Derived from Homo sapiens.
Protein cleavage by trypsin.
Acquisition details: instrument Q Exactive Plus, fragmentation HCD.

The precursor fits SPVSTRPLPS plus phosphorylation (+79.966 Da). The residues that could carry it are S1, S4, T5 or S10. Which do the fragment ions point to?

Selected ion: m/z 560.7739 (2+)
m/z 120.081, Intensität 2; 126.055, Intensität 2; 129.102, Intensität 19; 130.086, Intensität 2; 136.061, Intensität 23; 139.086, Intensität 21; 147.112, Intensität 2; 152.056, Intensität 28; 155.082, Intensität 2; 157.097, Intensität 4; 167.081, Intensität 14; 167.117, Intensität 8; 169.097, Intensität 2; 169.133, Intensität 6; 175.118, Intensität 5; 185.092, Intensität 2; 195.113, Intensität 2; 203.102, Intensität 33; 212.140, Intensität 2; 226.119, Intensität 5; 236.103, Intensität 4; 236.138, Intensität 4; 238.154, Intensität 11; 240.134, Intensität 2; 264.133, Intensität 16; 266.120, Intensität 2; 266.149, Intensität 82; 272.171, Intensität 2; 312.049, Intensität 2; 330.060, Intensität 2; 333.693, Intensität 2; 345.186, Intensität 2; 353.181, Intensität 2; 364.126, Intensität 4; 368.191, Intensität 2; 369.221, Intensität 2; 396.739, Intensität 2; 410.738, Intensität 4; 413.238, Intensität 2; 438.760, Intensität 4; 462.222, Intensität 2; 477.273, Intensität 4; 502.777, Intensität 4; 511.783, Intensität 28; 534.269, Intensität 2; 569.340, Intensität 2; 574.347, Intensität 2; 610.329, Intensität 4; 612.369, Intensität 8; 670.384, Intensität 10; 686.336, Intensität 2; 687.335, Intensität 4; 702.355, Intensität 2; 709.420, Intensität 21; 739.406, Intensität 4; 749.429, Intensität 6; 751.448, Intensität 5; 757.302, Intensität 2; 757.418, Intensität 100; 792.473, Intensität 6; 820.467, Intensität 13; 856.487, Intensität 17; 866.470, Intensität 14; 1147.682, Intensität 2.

The modified residue is S1: S[+79.9663]PVSTRPLPS. On the basis of b3 at 364.126, y7 at 757.418 and y8 at 856.487, the site that fits is S1, not S4. Modification at S1 explains y6 at 670.384, y7 at 757.418 and y8 at 856.487; modification at T5 does not. Putting the modification on S1 matches y2 at 203.102, y7 at 757.418 and y8 at 856.487; putting it on S10 does not.

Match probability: 99%
Ions assigned: 167.081: b2-H3PO4, 185.092: y2-H2O, 203.102: y2, 266.149: b3-H3PO4, 345.186: int STR, 353.181: b4-H3PO4, 364.126: b3, 410.738: b8-H3PO4++, 413.238: y4, 477.273: y9++, 511.783: prec-H3PO4++, 569.340: y5, 610.329: b6-H3PO4, 670.384: y6, 739.406: y7-H2O, 757.418: y7, 820.467: b8-H3PO4, 856.487: y8